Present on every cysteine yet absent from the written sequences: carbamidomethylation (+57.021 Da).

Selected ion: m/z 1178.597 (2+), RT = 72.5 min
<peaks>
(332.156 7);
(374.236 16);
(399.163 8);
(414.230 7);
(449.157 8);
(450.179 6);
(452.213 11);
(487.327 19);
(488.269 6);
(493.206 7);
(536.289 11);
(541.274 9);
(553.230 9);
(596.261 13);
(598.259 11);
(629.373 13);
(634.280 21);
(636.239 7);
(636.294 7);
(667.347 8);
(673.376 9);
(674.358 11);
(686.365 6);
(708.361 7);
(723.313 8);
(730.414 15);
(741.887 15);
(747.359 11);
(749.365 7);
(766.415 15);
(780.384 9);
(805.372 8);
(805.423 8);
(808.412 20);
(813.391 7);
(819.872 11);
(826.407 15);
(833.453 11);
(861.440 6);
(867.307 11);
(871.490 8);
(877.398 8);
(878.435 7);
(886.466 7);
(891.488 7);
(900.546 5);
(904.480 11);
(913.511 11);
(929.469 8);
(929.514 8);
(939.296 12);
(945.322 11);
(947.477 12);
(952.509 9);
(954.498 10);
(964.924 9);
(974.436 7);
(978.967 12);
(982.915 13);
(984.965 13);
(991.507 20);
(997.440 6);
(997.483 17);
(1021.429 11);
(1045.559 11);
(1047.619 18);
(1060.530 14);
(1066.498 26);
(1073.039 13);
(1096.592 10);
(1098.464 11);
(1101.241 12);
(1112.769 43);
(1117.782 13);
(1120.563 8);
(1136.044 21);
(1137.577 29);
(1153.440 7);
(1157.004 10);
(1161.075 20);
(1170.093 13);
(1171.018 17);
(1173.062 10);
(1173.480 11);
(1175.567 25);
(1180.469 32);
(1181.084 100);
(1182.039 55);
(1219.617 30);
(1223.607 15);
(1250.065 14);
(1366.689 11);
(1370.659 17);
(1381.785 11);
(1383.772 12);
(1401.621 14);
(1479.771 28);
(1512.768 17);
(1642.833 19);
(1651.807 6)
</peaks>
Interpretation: IQTEELYLFSSSDLQDILNK
Probability: 90%
Close rivals: none found
Modifications: none
Monoisotopic mass: 2355.1846 Da
Explained intensity: 15%
Bond coverage: 8 of 19
Precursor neutral mass: 2355.179 Da
Identified fragments:
ion	m/z
y3	374.24
y4	487.33
y6	730.41
y9	1045.56
y11	1219.62
y12	1366.69
y13	1479.77
y14	1642.83
b9	1137.58
y14-NH3^2	813.39
b9-NH3	1120.56
precursor-NH3^2	1170.09

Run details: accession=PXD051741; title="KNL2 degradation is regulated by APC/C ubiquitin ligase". The sample was prepared from Arabidopsis thaliana. The study asks how the kinetochore protein KNL2 is degraded in Arabidopsis and tests the role of the APC/C ubiquitin ligase. Tagged KNL2 was affinity-purified from Arabidopsis suspension cells, and the co-purified proteins were identified by gel-based LC-MS/MS to find interaction partners, including ubiquitin-pathway proteins. Conditions of this sample: extract: IgG bead affinity purification, in-gel tryptic digest. Proteolytic enzyme: trypsin. What were the spectra measured on? maXis.